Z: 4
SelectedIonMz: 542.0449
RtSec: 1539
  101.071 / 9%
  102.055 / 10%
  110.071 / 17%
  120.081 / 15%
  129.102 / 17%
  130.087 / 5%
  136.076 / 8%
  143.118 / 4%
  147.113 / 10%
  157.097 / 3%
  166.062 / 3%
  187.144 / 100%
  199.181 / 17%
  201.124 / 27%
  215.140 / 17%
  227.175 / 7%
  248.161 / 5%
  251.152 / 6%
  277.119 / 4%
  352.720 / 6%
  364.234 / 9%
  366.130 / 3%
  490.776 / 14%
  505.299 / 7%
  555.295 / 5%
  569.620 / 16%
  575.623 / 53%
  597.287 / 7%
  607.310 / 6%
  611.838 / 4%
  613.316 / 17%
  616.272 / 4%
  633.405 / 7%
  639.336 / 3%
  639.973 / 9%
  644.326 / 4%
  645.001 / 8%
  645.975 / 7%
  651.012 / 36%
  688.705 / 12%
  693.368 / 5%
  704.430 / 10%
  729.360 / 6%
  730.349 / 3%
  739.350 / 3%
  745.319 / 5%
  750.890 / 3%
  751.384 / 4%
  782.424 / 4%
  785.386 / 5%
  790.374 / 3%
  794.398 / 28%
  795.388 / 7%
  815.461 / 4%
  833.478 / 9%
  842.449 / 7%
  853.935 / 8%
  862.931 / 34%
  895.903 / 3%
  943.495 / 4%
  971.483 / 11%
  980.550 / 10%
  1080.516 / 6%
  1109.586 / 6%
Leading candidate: TLLIHSDYLEFEAKEKTK
Assignment confidence: 99%
Modified residues: none
Share of listed intensity explained: 75%
Bond coverage: 15 of 17
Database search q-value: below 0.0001
Protein's organism: Methanococcus maripaludis
Assignments:
147.113: y(1)
248.161: y(2)
505.299: y(4)
704.430: y(6)
352.720: y(6)^2
833.478: y(7)
980.550: y(8)
490.776: y(8)^2
1109.586: y(9)
555.295: y(9)^2
611.838: y(10)^2
693.368: y(11)^2
750.890: y(12)^2
794.398: y(13)^2
862.931: y(14)^2
575.623: y(14)^3
613.316: y(15)^3
651.012: y(16)^3
688.705: y(17)^3
215.140: b(2)
943.495: b(8)
129.102: y(1)-H2O
130.087: y(1)-NH3
815.461: y(7)-H2O
785.386: y(13)-H2O^2
853.935: y(14)-H2O^2
187.144: a(2)
199.181: internal LL-CO
227.175: internal LL
251.152: internal IH
277.119: internal EF
364.234: internal LIH
366.130: internal SDY
102.055: imm E
110.071: imm H
120.081: imm F
136.076: imm Y

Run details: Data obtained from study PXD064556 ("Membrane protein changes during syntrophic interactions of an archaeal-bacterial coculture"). The study's record names Nitratidesulfovibrio vulgaris str. Hildenborough and Methanococcus maripaludis S2. Conditions of this sample: treatment: monoculture; material: whole cells; medium: CCMA medium, anaerobic, 37 °C; time: stationary phase. The peptides come from proteins digested with trypsin. Instrument used: Orbitrap Exploris 480. Fragmentation used: HCD.